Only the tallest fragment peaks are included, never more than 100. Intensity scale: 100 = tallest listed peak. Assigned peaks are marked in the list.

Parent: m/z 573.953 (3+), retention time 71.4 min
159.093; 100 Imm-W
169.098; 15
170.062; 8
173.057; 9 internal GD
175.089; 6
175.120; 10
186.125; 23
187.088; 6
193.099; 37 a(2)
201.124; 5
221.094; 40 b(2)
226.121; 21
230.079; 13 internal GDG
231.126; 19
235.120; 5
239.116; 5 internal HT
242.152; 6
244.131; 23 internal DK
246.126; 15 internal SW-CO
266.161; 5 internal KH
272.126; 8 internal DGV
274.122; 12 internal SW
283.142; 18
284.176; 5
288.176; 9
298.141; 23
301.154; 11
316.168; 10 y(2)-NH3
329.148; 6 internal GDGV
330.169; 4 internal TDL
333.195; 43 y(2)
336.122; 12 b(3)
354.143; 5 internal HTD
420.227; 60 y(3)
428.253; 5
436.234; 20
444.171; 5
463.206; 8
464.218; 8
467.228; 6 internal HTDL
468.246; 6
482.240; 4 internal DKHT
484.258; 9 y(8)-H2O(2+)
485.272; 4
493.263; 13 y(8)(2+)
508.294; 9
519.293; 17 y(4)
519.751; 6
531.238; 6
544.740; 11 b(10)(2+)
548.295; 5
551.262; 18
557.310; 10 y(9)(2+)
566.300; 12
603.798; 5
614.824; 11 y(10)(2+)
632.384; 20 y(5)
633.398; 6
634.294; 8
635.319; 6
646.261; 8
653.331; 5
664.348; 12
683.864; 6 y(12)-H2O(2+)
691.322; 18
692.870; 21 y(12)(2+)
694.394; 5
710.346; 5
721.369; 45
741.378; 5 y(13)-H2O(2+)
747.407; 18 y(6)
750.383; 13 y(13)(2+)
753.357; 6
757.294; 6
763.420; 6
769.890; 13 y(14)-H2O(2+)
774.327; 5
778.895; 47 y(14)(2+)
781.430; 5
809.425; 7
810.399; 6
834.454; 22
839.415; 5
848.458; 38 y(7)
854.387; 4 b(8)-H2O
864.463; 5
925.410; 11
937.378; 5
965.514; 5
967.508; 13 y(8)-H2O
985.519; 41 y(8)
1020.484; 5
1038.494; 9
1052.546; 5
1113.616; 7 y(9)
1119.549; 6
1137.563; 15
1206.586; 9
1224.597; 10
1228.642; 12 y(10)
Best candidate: YGDGVDKHTDLVSWK [0.99]
Mods: none
Formula: C77H114N20O25
Calculated monoisotopic mass: 1718.8264 Da
Matched intensity: 56%
Bonds covered: 12 of 14
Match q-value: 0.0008
Source protein: Low molecular mass lipoprotein PBMHP-12 (P09335)
Position in protein: 139-153
Species: Bombyx mori
Measured neutral mass: 1718.837 Da
Specificity: one end was not made by the enzyme
Order not fixed by the main ion series: G4-V5, W14-K15

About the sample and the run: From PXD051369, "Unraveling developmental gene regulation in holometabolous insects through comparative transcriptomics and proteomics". Sample: Bombyx mori. Cryo-milled whole animals lysed in LDS/DTT, short NuPAGE gel run, in-gel trypsin digestion, C18 StageTips; 50 cm C18 nanoLC, Orbitrap Exploris 480, positive mode, top-20 DDA; MaxQuant LFQ. Recorded for this sample: material: whole animal; time: egg, freshly laid (white); stage: egg. The digesting enzyme was trypsin. Which instrument and fragmentation? Orbitrap Exploris 480 and HCD.